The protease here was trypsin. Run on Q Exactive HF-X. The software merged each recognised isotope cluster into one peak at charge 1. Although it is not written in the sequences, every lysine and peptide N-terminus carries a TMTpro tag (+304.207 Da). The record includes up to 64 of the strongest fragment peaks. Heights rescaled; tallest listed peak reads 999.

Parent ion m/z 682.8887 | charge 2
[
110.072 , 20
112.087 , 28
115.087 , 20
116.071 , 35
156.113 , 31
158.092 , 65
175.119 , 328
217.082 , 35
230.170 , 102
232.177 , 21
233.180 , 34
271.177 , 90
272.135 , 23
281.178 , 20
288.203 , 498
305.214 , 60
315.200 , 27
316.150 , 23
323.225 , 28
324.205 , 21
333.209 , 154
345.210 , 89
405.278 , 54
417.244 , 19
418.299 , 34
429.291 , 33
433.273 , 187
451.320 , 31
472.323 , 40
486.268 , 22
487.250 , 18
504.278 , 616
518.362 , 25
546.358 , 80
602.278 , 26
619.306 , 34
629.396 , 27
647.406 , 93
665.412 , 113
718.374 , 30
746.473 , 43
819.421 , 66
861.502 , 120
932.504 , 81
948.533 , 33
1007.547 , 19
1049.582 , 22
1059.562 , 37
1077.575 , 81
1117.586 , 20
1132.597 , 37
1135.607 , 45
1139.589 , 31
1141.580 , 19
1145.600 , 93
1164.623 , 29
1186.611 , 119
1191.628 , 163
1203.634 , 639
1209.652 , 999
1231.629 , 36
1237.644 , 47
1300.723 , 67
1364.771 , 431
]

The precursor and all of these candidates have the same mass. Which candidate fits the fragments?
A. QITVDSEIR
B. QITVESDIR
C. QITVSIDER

A (QITVDSEIR). Looking at matched b and y ions, we get 15 for A, 11 for B and 9 for C.

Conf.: 99%
Fragment matches: 112.087 imm R-NH3, 158.092 y_1-NH3, 175.119 y_1, 217.082 internal SE, 271.177 y_2-NH3, 288.203 y_2, 305.214 intact tag, 316.150 internal TVD, 405.278 a_1, 417.244 y_3, 433.273 b_1, 486.268 y_4-H2O, 487.250 y_4-NH3, 504.278 y_4, 518.362 a_2, 546.358 b_2, 602.278 y_5-NH3, 619.306 y_5, 629.396 b_3-H2O, 647.406 b_3, 718.374 y_6, 746.473 b_4, 819.421 y_7, 861.502 b_5, 932.504 y_8, 948.533 b_6, 1049.582 a_7, 1059.562 b_7-H2O, 1077.575 b_7, 1364.771 p